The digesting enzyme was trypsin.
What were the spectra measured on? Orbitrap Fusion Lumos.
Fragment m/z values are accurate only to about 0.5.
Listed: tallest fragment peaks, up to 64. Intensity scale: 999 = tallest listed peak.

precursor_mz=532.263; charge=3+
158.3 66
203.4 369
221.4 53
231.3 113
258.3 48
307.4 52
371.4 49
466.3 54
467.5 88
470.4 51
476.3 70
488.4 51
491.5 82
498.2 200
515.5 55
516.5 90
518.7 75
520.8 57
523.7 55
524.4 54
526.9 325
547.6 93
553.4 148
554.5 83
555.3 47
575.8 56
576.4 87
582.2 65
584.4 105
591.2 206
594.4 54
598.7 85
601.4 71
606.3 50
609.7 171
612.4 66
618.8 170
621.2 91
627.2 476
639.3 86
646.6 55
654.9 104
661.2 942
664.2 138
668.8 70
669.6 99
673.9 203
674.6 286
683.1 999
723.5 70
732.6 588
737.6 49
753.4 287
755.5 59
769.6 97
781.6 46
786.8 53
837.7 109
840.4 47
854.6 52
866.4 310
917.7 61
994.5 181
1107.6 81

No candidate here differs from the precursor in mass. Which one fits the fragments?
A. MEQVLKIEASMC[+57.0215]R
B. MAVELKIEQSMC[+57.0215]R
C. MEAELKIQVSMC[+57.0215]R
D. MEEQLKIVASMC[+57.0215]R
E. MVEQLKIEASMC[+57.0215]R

Answer: E

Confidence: very strong
Labelled peaks: 466.3 y3; 553.4 y4; 753.4 y6; 866.4 y7; 994.5 y8; 498.2 y8++; 1107.6 y9; 618.8 y10++; 683.1 y11++; 732.6 y12++; 601.4 b5; 606.3 y5-H2O; 673.9 y11-H2O++; 723.5 y12-H2O++; 584.4 b5-NH3